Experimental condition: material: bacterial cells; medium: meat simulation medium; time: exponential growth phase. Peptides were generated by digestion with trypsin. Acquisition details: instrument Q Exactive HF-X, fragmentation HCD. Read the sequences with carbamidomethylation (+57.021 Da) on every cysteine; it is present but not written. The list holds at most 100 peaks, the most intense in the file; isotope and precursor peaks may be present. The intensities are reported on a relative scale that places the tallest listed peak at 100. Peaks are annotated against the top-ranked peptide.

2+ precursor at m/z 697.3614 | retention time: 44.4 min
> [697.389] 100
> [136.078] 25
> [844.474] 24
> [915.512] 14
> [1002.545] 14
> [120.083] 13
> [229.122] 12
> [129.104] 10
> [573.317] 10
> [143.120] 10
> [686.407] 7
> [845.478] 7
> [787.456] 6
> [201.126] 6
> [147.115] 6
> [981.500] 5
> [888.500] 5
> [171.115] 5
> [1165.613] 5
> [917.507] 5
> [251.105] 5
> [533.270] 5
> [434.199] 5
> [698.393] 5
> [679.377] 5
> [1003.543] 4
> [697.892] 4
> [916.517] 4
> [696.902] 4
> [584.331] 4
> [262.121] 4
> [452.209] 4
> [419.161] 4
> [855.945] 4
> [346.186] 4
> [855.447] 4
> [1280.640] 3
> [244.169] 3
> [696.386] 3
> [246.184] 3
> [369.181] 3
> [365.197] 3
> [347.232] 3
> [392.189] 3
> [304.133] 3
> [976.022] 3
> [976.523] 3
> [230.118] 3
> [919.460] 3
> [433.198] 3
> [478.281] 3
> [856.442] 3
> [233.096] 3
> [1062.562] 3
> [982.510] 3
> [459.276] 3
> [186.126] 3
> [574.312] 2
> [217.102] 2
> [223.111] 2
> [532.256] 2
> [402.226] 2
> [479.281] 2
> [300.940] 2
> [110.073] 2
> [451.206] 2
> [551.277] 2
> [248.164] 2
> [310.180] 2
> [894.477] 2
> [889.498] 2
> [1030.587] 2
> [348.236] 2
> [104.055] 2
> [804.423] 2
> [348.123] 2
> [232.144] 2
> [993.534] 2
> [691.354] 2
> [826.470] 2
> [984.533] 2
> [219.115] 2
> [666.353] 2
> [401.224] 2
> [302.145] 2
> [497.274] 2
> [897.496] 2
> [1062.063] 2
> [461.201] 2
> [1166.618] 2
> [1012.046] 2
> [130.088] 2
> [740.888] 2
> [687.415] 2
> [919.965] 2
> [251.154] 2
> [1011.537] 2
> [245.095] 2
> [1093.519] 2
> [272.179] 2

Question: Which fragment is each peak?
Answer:
- y2 +GR, 232.144
- y3 +N, 346.186
- y4 +L, 459.276
- y5 +N, 573.317
- y6 +I, 686.407
- y7 +T, 787.456
- y8 +G, 844.474
- y9 +A, 915.512
- y10 +S, 1002.545
- y11 +Y, 1165.613
- y12 +D, 1280.640
- b2 +ID, 229.122
- b3 +Y, 392.189
- y8-H2O, 826.470
- y9-H2O, 897.496
- y10-H2O, 984.533
- y11-H2O++, 574.312
- a2, 201.126
- int(AGT), 230.118
- Y immonium, 136.078
- y6 M+1, 687.415
- y8 M+1, 845.478
- y9 M+1, 916.517
- y10 M+1, 1003.543
- y11 M+1, 1166.618

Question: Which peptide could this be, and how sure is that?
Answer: IDYSAGTINLNGR
Assignment confidence: 90%
Not ruled out: none found